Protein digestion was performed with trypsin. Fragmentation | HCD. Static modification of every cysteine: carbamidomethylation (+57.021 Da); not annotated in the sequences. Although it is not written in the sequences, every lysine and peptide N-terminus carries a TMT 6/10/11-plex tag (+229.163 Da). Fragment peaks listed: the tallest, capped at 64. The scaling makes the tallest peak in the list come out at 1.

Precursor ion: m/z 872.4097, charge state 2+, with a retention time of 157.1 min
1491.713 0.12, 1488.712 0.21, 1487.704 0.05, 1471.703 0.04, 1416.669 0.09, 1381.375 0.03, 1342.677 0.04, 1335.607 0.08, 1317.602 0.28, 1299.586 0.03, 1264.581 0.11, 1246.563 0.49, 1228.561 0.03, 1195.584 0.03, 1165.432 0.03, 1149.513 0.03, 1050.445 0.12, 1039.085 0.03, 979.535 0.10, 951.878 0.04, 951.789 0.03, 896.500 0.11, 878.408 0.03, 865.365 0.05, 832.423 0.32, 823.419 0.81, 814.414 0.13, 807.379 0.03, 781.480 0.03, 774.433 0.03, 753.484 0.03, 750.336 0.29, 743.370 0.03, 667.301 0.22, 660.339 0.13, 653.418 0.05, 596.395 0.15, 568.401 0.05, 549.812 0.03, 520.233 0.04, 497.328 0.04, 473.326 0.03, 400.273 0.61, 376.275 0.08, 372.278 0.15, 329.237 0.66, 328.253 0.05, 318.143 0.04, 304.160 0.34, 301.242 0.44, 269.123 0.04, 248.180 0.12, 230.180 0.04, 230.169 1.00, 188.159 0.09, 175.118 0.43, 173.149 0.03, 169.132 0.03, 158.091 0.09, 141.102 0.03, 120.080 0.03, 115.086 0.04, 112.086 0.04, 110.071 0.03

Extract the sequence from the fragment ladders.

Converting the precursor at m/z 872.4097 (2+) to neutral mass gives 1742.805 Da.

y series | from C-terminus | start H2O + H+ (19.018):
y1 175.118: +156.100 = R
y2 304.160: +129.042 = E
y4 520.233: +216.073 = a gap (could be D + T, or E + S, in either order)
y5 667.301: +147.068 = F
The gap from the last y ion to the whole peptide (MH+) is 1076.51, which corresponds to a gap of unknown composition

Series: b; read from: N-terminus; start: a proton (1.007):
b1 329.237: +328.230 = V with the terminal +229.16
b2 400.273: +71.036 = A
b3 497.328: +97.055 = P
b4 596.395: +99.067 = V
b5 653.418: +57.023 = G
b6 781.480: +128.062 = Q
b7 896.500: +115.020 = D

Across the two ladders, b 896.500 to the complement of y 667.301: 181.02 = T(+79.97)

Result: VAPVGQDT[Phospho]F(216.073 Da)ER, incomplete where a mass is shown.

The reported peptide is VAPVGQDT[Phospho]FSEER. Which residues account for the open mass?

216.073: SE, 216.075 by calculation
Calculated mass 1742.808 Da; observed 1742.805 Da.

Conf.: secure
Fragment matches: R-NH3 immonium 112.09; F immonium 120.08; y1-NH3 158.09; y1 175.12; cleaved tag 230.17; a1 301.24; y2 304.16; b1 329.24; a2 372.28; b2 400.27; b3 497.33; y4 520.23; a4 568.40; b4 596.40; b5 653.42; y5 667.30; y6-H3PO4 750.34; b6 781.48; p-H3PO4²⁺ 823.42; y7-H3PO4 865.37; b7 896.50; b8-H3PO4 979.54; y9-H3PO4 1050.45; y10-H3PO4 1149.51; y11-H3PO4 1246.56; y12-H3PO4 1317.60; b11-H3PO4 1342.68